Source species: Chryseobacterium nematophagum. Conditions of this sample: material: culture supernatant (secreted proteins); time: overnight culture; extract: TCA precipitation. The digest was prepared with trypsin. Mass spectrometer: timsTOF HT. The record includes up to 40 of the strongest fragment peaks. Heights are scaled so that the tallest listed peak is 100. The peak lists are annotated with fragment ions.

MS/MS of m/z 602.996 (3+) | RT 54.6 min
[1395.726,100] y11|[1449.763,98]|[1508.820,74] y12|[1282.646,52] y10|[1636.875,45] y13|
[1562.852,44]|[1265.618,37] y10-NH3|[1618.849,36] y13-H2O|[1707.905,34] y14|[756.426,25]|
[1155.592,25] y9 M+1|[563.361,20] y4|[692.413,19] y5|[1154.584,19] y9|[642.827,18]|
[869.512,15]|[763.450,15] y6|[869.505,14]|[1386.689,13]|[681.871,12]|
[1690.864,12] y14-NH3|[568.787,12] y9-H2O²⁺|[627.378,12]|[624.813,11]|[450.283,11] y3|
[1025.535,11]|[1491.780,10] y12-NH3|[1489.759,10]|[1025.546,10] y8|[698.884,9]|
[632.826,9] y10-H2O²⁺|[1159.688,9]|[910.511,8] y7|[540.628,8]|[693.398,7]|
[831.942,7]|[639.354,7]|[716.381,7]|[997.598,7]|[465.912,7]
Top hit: VAQIIQEDFAELFRK
Chance of being right: 99%
Next best: none in contention
Modified residues: none
Elemental formula: C83H131N21O24
Matched intensity: 61%
Bond coverage: 12 of 14
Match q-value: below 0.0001
Taxon: Chryseobacterium nematophagum
Precursor neutral mass: 1805.966 Da